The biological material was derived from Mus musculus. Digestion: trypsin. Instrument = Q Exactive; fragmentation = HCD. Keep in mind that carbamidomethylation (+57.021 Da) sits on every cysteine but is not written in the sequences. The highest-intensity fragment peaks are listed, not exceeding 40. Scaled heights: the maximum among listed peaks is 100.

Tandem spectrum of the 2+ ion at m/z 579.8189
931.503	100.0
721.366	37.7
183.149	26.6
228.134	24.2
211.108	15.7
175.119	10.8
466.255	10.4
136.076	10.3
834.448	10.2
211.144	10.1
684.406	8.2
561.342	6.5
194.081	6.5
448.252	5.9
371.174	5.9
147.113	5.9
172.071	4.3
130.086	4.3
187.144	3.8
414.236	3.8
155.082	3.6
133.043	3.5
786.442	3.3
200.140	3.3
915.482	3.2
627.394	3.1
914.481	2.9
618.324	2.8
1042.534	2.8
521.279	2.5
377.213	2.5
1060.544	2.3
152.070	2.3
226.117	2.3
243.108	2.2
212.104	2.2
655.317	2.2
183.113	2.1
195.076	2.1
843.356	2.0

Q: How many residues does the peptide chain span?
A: A total of 10 residues.

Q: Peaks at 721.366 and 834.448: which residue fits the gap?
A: The step is 113.082; leucine or isoleucine (L/I) has residue mass 113.084 and matches it.

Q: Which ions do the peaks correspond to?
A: 175.12 (y(1)), 377.21 (y(3)), 448.25 (y(4)), 721.37 (y(6)), 834.45 (y(7)), 931.50 (y(8)), 466.26 (y(8)²⁺), 228.13 (b(2)), 914.48 (y(8)-NH3), 1042.53 (y(9)-NH3), 521.28 (y(9)-H2O²⁺), 211.11 (b(2)-NH3), 200.14 (a(2)), 183.15 (internal PI-CO), 211.14 (internal PI), 226.12 (internal QP), 371.17 (internal PIC), 133.04 (imm(C(cam))), 915.48 (y(8)-NH3 M+1)

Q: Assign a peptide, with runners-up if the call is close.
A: VQPICLATTR
Confidence in the match: 99%

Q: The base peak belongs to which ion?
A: m/z 931.503 is due to y(8), that is, the last 8 residues (PICLATTR), charge 1+.

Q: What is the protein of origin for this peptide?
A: Inactive serine protease PAMR1 (Pamr1, Q8BU25), residues 576 to 585.

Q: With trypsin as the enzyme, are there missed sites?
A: None.